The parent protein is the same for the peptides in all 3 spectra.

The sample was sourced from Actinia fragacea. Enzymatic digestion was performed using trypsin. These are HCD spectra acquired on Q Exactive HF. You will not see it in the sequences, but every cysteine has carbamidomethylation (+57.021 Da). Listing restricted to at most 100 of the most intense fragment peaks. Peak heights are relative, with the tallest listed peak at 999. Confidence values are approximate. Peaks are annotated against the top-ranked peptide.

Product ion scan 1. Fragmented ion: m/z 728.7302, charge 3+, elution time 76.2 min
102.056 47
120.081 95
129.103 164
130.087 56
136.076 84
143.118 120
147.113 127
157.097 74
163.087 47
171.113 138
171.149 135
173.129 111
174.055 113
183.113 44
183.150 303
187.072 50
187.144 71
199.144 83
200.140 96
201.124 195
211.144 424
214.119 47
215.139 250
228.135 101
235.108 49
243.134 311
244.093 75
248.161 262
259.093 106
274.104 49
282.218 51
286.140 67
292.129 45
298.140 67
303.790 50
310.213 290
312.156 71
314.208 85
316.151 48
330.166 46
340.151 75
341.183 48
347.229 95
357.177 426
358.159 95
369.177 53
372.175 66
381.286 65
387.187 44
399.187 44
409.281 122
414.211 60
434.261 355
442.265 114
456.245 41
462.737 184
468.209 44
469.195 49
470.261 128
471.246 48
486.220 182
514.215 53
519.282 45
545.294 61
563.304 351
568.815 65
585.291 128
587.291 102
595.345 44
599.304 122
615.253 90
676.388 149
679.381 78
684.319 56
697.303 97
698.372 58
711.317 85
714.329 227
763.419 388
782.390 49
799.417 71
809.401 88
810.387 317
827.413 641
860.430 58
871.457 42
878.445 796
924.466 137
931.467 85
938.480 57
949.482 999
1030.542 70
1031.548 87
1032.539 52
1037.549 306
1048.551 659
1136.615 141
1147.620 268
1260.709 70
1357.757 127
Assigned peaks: 147.113 y1 +K, 248.161 y2 +T, 347.229 y3 +V, 434.261 y4 +S, 563.304 y5 +E, 676.388 y6 +I, 763.419 y7 +S, 878.445 y8 +D, 949.482 y9 +A, 1048.551 y10 +V, 1147.620 y11 +V, 1260.709 y12 +L, 1357.757 y13 +P, 679.381 y13^2, 243.134 b2 +IE, 357.177 b3 +N, 470.261 b4 +I, 599.304 b5 +E, 827.413 b7 +EV, 924.466 b8 +P, 1037.549 b9 +L, 1136.615 b10 +V, 129.103 y1-18, 130.087 y1-17, 545.294 y5-18, 860.430 y8-18, 931.467 y9-18, 1030.542 y10-18, 340.151 b3-17, 711.317 b6-17, 809.401 b7-18, 810.387 b7-17, 215.139 a2, 442.265 a4, 799.417 a7, 143.118 VA-28 internal, 171.113 VA internal, 171.149 VV-28 internal, 173.129 SI-28 internal, 183.113 SI-18 internal, 183.150 PL-28 internal, 187.072 AD internal, 199.144 VV internal, 200.140 NI-28 internal, 201.124 SI internal, 211.144 PL internal, 228.135 NI internal, 244.093 EN internal, 259.093 EE internal, 274.104 ADS internal, 286.140 VAD internal, 298.140 DSI-18 internal, 310.213 VPL internal, 312.156 SIE-18 internal, 316.151 DSI internal, 330.166 SIE internal, 358.159 EEV internal, 372.175 IEE internal, 387.187 ADSI internal, 409.281 VPLV internal, 471.246 IEEV internal, 486.220 ENIE internal, 595.345 PLVVAD internal, 102.056 Imm-E, 1031.548 y10-18 M+1
Potential peptides:
1) IENIEEVPLVVADSIESVTK, 99%

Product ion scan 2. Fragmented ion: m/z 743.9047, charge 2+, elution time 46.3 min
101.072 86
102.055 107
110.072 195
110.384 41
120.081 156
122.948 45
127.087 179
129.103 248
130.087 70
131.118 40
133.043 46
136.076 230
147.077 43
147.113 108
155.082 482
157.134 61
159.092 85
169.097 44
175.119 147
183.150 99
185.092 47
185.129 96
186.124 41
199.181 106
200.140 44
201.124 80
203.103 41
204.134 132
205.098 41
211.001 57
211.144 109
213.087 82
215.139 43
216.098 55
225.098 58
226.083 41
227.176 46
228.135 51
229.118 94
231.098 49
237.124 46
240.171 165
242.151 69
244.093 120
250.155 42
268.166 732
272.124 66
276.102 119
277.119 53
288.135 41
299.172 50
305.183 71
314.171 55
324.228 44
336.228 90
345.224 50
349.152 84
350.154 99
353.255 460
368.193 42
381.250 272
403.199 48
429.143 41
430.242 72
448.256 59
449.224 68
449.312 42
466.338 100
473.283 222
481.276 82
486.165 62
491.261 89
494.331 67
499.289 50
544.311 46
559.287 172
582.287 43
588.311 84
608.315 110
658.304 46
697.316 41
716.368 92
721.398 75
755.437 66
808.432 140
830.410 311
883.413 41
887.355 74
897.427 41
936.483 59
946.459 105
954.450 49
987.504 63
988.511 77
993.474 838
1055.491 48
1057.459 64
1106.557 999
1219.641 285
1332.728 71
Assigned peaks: 175.119 y1 +R, 345.224 y3 +GI, 473.283 y4 +Q, 588.311 y5 +D, 716.368 y6 +Q, 830.410 y7 +N, 993.474 y8 +Y, 1106.557 y9 +I, 1219.641 y10 +I, 1332.728 y11 +L, 155.082 b2 +GP, 268.166 b3 +L, 381.250 b4 +I, 494.331 b5 +I, 250.155 b3-18, 127.087 a2, 240.171 a3, 353.255 a4, 466.338 a5, 183.150 PL-28 internal, 199.181 LI-28 internal, 211.144 PL internal, 216.098 QD-28 internal, 227.176 LI internal, 244.093 QD internal, 299.172 QGI internal, 324.228 PLI internal, 101.072 Imm-Q, 136.076 Imm-Y
Potential peptides:
1) GPLIIYNQDQGIR, 99%

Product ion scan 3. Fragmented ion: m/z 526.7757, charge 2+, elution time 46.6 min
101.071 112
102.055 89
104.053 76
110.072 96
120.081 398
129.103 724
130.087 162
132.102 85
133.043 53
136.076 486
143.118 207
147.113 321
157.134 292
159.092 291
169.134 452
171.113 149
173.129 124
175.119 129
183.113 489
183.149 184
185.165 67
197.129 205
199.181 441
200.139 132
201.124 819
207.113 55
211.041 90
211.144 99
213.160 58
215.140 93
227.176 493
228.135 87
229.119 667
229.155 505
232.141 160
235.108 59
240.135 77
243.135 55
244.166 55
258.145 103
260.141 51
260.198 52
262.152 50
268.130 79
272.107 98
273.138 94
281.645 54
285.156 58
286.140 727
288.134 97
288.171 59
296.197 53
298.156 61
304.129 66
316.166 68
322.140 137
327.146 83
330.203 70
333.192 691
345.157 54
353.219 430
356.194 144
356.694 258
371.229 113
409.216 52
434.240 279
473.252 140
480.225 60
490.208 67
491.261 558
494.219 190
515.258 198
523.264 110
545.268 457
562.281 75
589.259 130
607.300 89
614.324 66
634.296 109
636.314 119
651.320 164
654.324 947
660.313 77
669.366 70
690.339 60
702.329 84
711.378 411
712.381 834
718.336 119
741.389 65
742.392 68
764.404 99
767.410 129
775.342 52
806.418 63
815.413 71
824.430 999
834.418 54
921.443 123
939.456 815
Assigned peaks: 147.113 y1 +K, 333.192 y2 +W, 434.240 y3 +T, 491.261 y4 +G, 654.324 y5 +Y, 767.410 y6 +L, 824.430 y7 +G, 939.456 y8 +D, 229.119 b2 +LD, 286.140 b3 +G, 129.103 y1-18, 130.087 y1-17, 316.166 y2-17, 473.252 y4-18, 636.314 y5-18, 806.418 y7-18, 921.443 y8-18, 268.130 b3-18, 201.124 a2, 258.145 a3, 143.118 GL-28 internal, 171.113 GL internal, 260.141 TW-28 internal, 288.134 TW internal, 304.129 YGT-18 internal, 322.140 YGT internal, 327.146 GTW-18 internal, 345.157 GTW internal, 136.076 Imm-Y, 159.092 Imm-W
Potential peptides:
1) LDGLYGTWK, 99%

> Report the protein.
60S ribosomal protein L4-like (LOC116300912, A0A6P8IGA8, Actinia tenebrosa).

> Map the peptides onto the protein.
IENIEEVPLVVADSIESVTK (142-161), GPLIIYNQDQGIR (204-216), LDGLYGTWK (258-266).

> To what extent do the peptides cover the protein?
Covered: 42 of 359 residues = 12%.